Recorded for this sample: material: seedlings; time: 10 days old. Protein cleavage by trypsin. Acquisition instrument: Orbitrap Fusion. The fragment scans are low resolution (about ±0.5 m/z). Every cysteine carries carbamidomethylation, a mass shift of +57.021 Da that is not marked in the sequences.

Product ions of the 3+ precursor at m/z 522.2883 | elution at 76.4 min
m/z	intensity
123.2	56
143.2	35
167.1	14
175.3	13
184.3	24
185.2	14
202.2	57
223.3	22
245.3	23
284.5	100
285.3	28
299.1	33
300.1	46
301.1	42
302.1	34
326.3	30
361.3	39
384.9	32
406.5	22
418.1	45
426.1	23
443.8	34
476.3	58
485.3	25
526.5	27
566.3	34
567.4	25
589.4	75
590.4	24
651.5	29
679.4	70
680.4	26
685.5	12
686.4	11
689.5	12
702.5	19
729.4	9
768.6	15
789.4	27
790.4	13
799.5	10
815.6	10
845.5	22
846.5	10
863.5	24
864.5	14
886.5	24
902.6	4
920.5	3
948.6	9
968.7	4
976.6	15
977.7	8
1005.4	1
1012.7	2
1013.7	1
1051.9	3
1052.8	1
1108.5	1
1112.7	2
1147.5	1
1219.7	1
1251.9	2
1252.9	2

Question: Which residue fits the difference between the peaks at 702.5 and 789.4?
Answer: The gap comes to 86.9. The residue that fits is serine (S), residue mass 87.0.

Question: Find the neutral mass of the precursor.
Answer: 1563.843 Da, from (m/z − 1.00728) × 3.

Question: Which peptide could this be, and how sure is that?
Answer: FRDFIPSILDVSR (confidence 0.99)

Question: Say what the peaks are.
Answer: 175.3 y1; 361.3 y3; 476.3 y4; 589.4 y5; 702.5 y6; 789.4 y7; 886.5 y8; 443.8 y8^2; 566.3 b4; 679.4 b5; 863.5 b7; 976.6 b8; 245.3 y2-17; 590.4 y5 13C; 680.4 b5 13C; 790.4 y7 13C; 864.5 b7 13C; 977.7 b8 13C

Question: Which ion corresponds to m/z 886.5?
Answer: m/z 886.5, ion y8, the last 8 residues (PSILDVSR), charge 1+.

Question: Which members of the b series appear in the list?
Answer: b4, b5, b7 and b8.

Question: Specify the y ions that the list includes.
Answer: y1, y3, y4, y5, y6, y7 and y8.